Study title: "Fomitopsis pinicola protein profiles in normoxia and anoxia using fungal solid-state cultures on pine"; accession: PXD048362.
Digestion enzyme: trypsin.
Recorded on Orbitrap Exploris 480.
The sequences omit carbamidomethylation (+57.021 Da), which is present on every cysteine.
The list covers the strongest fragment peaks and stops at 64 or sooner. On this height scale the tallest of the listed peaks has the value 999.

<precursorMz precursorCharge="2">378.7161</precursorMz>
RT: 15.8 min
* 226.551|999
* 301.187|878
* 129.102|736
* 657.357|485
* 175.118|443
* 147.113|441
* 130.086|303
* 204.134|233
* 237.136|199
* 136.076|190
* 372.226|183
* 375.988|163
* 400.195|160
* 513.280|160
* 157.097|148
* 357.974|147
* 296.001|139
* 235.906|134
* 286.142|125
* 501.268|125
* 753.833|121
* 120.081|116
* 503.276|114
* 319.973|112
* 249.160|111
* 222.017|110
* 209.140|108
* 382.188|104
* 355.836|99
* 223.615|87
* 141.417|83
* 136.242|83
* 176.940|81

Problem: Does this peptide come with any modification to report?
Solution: The answer is no.

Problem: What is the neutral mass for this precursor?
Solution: 755.418 Da; that is (m/z − 1.00728) times 2.

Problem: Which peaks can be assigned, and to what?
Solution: y3 at 301.187, a2 at 129.102, y7 at 657.357, y1 at 147.113, y1-NH3 at 130.086, y2 at 204.134, y4 at 372.226, b2 at 157.097, int(GVE) at 286.142, y5 at 501.268

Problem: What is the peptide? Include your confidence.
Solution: VGVEAPGK - high

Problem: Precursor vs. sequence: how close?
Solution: Calculated m/z 378.7162 implies an error of -0.1 ppm.